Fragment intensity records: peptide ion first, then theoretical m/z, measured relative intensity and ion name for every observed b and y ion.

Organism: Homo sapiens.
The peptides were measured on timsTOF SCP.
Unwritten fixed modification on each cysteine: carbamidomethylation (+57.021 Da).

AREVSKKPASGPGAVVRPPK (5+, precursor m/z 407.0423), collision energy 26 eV
298.698 82 y5^2
341.218 81 y3
348.232 100 y6^2
357.188 65 b3
400.243 73 b7^2
460.787 79 y9^2
497.319 66 y4
596.388 36 y5
668.870 67 b14^2
671.383 49 b6
695.456 78 y6
766.493 75 y7
799.478 25 b7
823.515 65 y8

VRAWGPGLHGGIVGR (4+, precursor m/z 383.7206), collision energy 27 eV
232.140 14 y2
256.177 17 b2
327.214 11 b3
331.209 24 y3
348.201 32 y7^2
404.743 20 y8^2
433.254 14 y9^2
444.293 17 y4
481.780 23 y10^2
501.314 30 y5
510.291 24 y11^2
513.293 14 b4
516.280 13 b10^2
544.791 24 b11^2
558.336 100 y6
570.315 24 b5
679.378 7 b14^2
695.395 18 y7
724.389 11 b7
808.479 8 y8
837.473 12 b8
865.500 14 y9
962.553 9 y10

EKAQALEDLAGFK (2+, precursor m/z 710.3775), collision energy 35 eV
258.145 29 b2
294.181 71 y2
329.182 60 b3
351.203 64 y3
422.240 100 y4
457.241 94 b4
528.278 82 b5
535.324 68 y5
641.362 50 b6
650.351 33 y6
779.393 23 y7
892.477 47 y8
963.515 34 y9
1069.552 31 b10
1126.574 8 b11
1162.610 71 y11

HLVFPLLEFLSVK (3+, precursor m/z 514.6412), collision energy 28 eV
297.674 12 b5^2
333.213 97 y3
446.297 75 y4
497.287 91 b4
594.340 91 b5
707.424 87 b6
722.408 86 y6
820.508 79 b7
835.492 100 y7

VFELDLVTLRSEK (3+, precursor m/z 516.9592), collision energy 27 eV
376.187 66 b3
416.748 61 y7^2
473.290 27 y8^2
519.289 64 y4
530.803 100 y9^2
587.346 34 y10^2
604.298 43 b5
632.373 46 y5
651.867 74 y11^2
725.401 41 y12^2
733.420 6 y6
832.489 46 y7
945.573 42 y8
1060.600 68 y9

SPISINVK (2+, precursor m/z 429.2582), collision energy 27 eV
360.224 70 y3
560.340 100 y5
612.335 69 b6
673.424 49 y6
770.477 86 y7

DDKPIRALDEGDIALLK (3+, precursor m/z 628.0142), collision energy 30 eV
260.197 71 y2
359.156 100 b3
373.281 34 y3
444.318 59 y4
455.261 55 b8^2
512.775 75 b9^2
557.402 32 y5
663.320 50 b12^2
719.862 61 b13^2
725.394 46 b6
729.451 13 y7
755.381 62 b14^2
762.443 59 y14^2
811.923 47 b15^2
858.493 46 y8
868.465 56 b16^2
884.004 51 y16^2
973.520 31 y9

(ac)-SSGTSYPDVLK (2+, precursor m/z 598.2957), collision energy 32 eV
274.103 47 b3
359.265 36 y3
375.151 40 b4
462.183 40 b5
474.292 68 y4
571.345 100 y5
734.408 65 y6
821.440 50 y7
922.488 34 y8
936.395 20 b9
979.509 28 y9
1066.542 13 y10

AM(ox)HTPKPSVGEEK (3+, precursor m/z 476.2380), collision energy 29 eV
276.155 49 y2
341.671 41 b6^2
356.139 45 b3
373.190 52 y7^2
405.198 30 y3
433.713 45 b8^2
457.186 100 b4
462.219 79 y4
483.247 23 b9^2
485.764 53 y9^2
536.288 22 y10^2
554.239 42 b5
561.288 75 y5
576.279 62 b11^2
640.801 60 b12^2
648.320 94 y6
745.373 39 y7
873.468 21 y8
970.520 35 y9

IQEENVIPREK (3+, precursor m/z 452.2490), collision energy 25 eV
265.158 43 y4^2
371.193 14 b3
492.777 35 y8^2
500.235 40 b4
529.309 67 y4
557.299 100 y9^2
614.278 27 b5
621.328 44 y10^2
642.393 40 y5
713.346 49 b6
741.462 27 y6
855.505 28 y7
984.547 20 y8

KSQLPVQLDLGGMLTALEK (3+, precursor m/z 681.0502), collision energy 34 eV
391.232 100 b7^2
447.774 62 b8^2
457.277 90 b4
554.330 57 b5
674.408 67 y6
781.457 55 b7
805.449 35 y7
862.470 60 y8
1009.568 25 b9
1147.603 16 y11

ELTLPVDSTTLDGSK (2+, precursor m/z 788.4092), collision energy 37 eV
243.134 63 b2
344.182 100 b3
406.193 36 y4
457.266 30 b4
554.318 34 b5
721.373 15 y7
768.414 40 b7
855.446 64 b8
923.432 28 y9
1022.500 49 y10
1119.553 89 y11
1232.637 17 y12

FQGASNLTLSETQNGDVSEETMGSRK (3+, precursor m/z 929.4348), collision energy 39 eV
276.134 50 b2
303.214 46 y2
333.156 50 b3
404.193 51 b4
447.267 29 y4
491.225 31 b5
512.740 31 y9^2
562.274 100 y10^2
605.268 32 b6
619.788 34 y11^2
718.352 40 b7
808.398 30 y7
927.910 28 y17^2
937.441 23 y8
984.452 58 y18^2
1034.976 52 y19^2
1227.574 34 y23^2
1256.085 42 y24^2

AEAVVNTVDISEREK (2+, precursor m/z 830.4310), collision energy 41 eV
272.124 78 b3
371.193 73 b4
470.261 99 b5
561.299 67 y4
584.304 43 b6
648.331 21 y5
685.352 100 b7
761.415 76 y6
784.420 76 b8
876.442 53 y7
899.447 44 b9
1076.558 59 y9
1190.601 15 y10
1289.670 21 y11
1384.707 36 b13